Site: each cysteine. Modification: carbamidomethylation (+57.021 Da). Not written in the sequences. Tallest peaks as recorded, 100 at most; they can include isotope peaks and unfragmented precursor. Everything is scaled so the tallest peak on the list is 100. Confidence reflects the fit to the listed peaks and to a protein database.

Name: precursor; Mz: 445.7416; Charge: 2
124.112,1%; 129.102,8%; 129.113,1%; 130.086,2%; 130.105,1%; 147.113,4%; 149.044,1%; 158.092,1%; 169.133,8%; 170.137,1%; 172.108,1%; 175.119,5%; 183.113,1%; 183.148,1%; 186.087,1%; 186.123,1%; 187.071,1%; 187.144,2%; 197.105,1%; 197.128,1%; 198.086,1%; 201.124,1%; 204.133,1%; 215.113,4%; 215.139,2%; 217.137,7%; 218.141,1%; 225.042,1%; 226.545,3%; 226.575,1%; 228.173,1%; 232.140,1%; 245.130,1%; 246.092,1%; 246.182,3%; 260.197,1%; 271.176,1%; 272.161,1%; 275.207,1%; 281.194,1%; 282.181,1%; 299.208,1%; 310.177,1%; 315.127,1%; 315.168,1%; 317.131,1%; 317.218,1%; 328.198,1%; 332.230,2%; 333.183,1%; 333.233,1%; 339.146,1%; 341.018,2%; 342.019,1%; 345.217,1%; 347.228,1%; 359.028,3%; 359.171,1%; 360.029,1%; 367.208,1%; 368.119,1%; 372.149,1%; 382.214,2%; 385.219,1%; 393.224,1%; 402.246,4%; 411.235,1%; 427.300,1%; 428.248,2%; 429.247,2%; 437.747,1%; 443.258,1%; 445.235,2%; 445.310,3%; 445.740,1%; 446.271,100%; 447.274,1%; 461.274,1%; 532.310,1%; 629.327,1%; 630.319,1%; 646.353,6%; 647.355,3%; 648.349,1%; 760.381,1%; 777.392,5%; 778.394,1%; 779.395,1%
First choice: LMNAEGKK
Probability correct: 0.99
Elemental formula: C37H67N11O12S
Precursor mass error: -0.6 ppm
Backbone bonds with an ion: 7 of 7
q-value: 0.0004
Organism: Fervidobacterium pennivorans
Observed mass: 889.469 Da
Residues the ladder does not order: none
Assigned peaks: 129.10 = y(1)-H2O, 130.09 = y(1)-NH3, 130.11 = y(1)-H2O 13C, 147.11 = y(1), 217.14 = a(2), 218.14 = a(2) 13C, 245.13 = b(2), 275.21 = y(2), 315.13 = internal-NAE, 315.17 = y(6)-NH3²⁺, 332.23 = y(3), 333.23 = y(3) 13C, 359.17 = b(3), 372.15 = internal-NAEG, 443.26 = y(4)-H2O, 445.74 = parent²⁺, 461.27 = y(4), 532.31 = y(5), 629.33 = y(6)-NH3, 646.35 = y(6), 647.36 = y(6) 13C, 777.39 = y(7), 778.39 = y(7) 13C, 779.40 = y(7) 13C2

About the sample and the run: The material is from Fervidobacterium pennivorans DSM 9078. Conditions of this sample: strain: DSM 9078; genome: CP003260. The sample was digested using trypsin. MS used: Orbitrap Exploris 480.